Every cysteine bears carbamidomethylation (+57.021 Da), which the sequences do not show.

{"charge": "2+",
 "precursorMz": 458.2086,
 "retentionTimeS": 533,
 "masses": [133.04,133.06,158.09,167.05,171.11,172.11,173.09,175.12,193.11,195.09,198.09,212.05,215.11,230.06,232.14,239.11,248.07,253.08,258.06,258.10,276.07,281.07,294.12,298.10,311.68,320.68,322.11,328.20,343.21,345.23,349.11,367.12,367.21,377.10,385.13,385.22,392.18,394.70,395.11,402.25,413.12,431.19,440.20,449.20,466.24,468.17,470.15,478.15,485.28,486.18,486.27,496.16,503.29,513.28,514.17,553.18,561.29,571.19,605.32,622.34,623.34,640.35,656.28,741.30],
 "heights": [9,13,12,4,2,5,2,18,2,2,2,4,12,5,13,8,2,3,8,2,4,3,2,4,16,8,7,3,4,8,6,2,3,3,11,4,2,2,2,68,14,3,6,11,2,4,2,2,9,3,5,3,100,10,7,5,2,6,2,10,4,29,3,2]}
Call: [+27.9949]-SCHTGLGR
P(correct): 90%
Mods: formylation on the N-terminus; Molecular formula: C35H58N14O13S; Theoretical neutral mass: 914.4028 Da; Intensity explained: 79%; Cleavages seen: 6 of 7; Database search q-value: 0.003; Neutral mass: 914.403 Da; Residues whose order the peaks leave open: S1-C2
Assignments: 133.04 [Imm-C(cam)], 158.09 [y1-17], 171.11 [GL internal], 175.12 [y1], 215.11 [y2-17], 232.14 [y2], 239.11 [HT internal], 248.07 [a2], 258.06 [b2-18], 276.07 [b2], 298.10 [CH internal], 311.68 [y6-18^2], 320.68 [y6^2], 328.20 [y3-17], 345.23 [y3], 385.13 [a3], 385.22 [y4-17], 392.18 [y7-17^2], 395.11 [b3-18], 402.25 [y4], 413.12 [b3], 449.20 [precursor-18^2], 485.28 [y5-18], 486.18 [a4], 486.27 [y5-17], 496.16 [b4-18], 503.29 [y5], 514.17 [b4], 553.18 [b5-18], 571.19 [b5], 622.34 [y6-18], 640.35 [y6], 741.30 [b7]

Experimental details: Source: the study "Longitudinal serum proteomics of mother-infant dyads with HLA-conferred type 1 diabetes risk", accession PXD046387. The sample was prepared from Homo sapiens. Digestion of the proteins employed trypsin. Instrument: Q Exactive HF; fragmentation: HCD.